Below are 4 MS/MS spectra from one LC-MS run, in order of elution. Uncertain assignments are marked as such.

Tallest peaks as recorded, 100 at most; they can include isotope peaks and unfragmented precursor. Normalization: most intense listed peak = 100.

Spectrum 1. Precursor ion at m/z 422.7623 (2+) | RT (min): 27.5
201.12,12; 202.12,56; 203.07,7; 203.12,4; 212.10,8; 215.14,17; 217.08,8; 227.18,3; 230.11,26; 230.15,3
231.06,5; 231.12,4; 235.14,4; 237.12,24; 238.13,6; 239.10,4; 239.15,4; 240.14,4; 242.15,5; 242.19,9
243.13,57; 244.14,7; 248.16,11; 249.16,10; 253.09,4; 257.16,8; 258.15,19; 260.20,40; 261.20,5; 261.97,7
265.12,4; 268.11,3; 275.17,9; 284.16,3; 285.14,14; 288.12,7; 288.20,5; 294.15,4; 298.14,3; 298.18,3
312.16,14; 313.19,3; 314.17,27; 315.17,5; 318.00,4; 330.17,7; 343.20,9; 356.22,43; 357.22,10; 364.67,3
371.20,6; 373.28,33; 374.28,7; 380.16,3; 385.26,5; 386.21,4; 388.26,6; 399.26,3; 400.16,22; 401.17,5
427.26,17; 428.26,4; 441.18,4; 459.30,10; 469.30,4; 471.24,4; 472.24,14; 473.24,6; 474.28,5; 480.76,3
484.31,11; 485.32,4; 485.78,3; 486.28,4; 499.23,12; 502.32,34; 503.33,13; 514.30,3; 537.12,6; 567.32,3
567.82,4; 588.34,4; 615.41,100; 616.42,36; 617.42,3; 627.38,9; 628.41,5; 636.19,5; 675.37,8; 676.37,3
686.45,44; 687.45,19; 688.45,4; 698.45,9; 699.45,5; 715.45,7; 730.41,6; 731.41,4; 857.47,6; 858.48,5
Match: (cam)-TALELLK
Reliability: medium
Runners-up: none
Ions assigned: y2 = 260.20 | y3 = 373.28 | y4 = 502.32 | y5 = 615.41 | y6 = 686.45 | b2 = 230.11 | b3 = 343.20 | b4 = 472.24 | y2-H2O = 242.19 | y4-H2O = 484.31 | b2-H2O = 212.10 | b5-H2O = 567.32 | a2 = 202.12 | int. ALE = 314.17 | int. LEL = 356.22 | a2+i = 203.12 | b2+i = 231.12 | y2+i = 261.20 | int. ALE+i = 315.17 | int. LEL+i = 357.22 | y3+i = 374.28 | b4+i = 473.24 | y4-H2O+i = 485.32 | y4+i = 503.33 | y5+i = 616.42 | y5+2i = 617.42 | y6+i = 687.45 | y6+2i = 688.45

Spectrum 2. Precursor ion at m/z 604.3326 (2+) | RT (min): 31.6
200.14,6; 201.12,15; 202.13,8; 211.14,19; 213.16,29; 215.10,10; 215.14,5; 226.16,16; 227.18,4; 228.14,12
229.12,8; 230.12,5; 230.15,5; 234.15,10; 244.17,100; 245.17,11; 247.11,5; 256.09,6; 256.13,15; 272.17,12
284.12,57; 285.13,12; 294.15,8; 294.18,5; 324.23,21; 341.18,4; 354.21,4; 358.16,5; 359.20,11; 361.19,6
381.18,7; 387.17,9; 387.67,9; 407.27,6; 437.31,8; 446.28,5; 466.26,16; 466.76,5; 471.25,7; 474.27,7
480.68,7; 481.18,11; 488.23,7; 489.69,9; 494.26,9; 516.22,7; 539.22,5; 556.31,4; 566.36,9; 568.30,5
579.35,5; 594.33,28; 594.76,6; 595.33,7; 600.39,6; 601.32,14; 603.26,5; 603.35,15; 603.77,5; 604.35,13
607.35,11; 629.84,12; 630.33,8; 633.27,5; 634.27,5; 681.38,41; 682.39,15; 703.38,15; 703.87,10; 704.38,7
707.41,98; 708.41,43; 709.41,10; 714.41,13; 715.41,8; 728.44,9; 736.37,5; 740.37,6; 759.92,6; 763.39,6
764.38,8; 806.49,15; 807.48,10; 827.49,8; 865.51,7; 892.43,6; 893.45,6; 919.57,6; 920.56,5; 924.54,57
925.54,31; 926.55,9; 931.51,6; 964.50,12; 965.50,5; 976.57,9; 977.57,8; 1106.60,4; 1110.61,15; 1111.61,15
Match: PGEPLLLEDPK
Reliability: high
Runners-up: none
Modifications: none; Theoretical neutral mass: 1206.6496 Da; Explained intensity: 45%
Ions assigned: y2 = 244.17 | y3 = 359.20 | y4 = 488.23 | y5 = 601.32 | y6 = 714.41 | y7 = 827.49 | y8 = 924.54 | y10 = 1110.61 | b3 = 284.12 | b4 = 381.18 | b5 = 494.26 | b6 = 607.35 | b9 = 964.50 | y2-H2O = 226.16 | y3-H2O = 341.18 | a3 = 256.13 | a5 = 466.26 | a6 = 579.35 | int. PLL = 324.23 | int. LED = 358.16 | int. PLLL = 437.31 | int. LLED = 471.25 | int. PLLLE = 566.36 | int. PLLLED = 681.38 | y2+i = 245.17 | b3+i = 285.13 | int. PLLLED+i = 682.39 | y8+i = 925.54 | y8+2i = 926.55 | b9+i = 965.50 | y10+i = 1111.61

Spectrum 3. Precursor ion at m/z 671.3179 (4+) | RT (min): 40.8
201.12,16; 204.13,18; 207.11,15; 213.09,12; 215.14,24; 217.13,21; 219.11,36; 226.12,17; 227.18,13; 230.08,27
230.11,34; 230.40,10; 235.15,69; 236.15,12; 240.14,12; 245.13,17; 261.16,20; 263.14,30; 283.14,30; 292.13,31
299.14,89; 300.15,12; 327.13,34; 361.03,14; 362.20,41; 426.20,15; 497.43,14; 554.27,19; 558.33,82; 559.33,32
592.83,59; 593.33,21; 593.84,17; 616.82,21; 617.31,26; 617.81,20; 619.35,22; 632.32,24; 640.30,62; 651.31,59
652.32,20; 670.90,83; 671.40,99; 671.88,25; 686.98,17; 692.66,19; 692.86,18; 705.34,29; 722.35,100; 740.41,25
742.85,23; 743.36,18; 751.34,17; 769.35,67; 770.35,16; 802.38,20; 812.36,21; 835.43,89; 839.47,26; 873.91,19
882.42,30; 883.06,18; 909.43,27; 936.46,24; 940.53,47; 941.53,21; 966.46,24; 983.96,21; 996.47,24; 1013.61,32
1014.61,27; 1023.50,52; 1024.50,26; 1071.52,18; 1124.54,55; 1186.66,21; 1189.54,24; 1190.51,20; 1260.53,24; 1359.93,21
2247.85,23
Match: VYYYQFAYVGTHSHYEDPVTNK via the M+1 peak
Reliability: fairly high
Runners-up: none
Modifications: none; Theoretical neutral mass: 2680.2234 Da; Explained intensity: 17%
Ions assigned: y2 = 261.16 | y3 = 362.20 | y5 = 558.33 | y10 = 1189.54 | y13²⁺ = 742.85 | y15²⁺ = 873.91 | y16²⁺ = 909.43 | b2 = 263.14 | b3 = 426.20 | b2-H2O = 245.13 | a2 = 235.15 | a2+i = 236.15 | y5+i = 559.33 | y13²⁺+i = 743.36

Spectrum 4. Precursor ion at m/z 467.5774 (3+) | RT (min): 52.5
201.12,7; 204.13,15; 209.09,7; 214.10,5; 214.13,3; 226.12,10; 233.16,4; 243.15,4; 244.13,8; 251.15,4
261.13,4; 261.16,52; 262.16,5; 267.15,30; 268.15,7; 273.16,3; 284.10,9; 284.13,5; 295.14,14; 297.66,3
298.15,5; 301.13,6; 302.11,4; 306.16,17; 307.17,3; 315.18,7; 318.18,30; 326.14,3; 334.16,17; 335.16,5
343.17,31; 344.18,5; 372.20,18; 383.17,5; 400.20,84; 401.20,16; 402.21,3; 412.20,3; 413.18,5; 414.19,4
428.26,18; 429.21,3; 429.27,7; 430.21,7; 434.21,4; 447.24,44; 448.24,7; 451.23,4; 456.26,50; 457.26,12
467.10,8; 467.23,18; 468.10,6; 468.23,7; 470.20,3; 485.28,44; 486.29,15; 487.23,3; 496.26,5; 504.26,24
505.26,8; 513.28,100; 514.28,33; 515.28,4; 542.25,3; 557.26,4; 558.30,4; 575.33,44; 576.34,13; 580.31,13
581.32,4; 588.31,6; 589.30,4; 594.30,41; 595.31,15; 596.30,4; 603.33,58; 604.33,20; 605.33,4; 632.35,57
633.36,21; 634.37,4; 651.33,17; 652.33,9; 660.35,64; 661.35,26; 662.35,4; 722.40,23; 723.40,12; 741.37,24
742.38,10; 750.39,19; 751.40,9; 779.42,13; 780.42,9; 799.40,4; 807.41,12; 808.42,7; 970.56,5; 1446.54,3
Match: (cam)-RGELFFFWNK
Reliability: low
Runners-up: RGE(cam)LFFFWNK (very low)
Localization is not certain.
Ions assigned for the leading candidate: y2 = 261.16 | y3 = 447.24 | y4 = 594.30 | y4²⁺ = 297.66 | y5 = 741.37 | b1 = 214.13 | b3 = 400.20 | b4 = 513.28 | b5 = 660.35 | b6 = 807.41 | y2-H2O = 243.15 | y2-NH3 = 244.13 | y3-NH3 = 430.21 | b3-NH3 = 383.17 | b4-NH3 = 496.26 | a3 = 372.20 | a4 = 485.28 | a5 = 632.35 | a6 = 779.42 | y2+i = 262.16 | b3+i = 401.20 | y3+i = 448.24 | a4+i = 486.29 | b4+i = 514.28 | b4+2i = 515.28 | y4+i = 595.31 | a5+i = 633.36 | b5+i = 661.35 | b5+2i = 662.35 | y5+i = 742.38 | a6+i = 780.42 | b6+i = 808.42

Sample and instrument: Sample from Galleria mellonella. Sample details: material: saliva; time: larva; medium: beeswax. The enzyme used for digestion was trypsin. Data were collected on Q Exactive HF.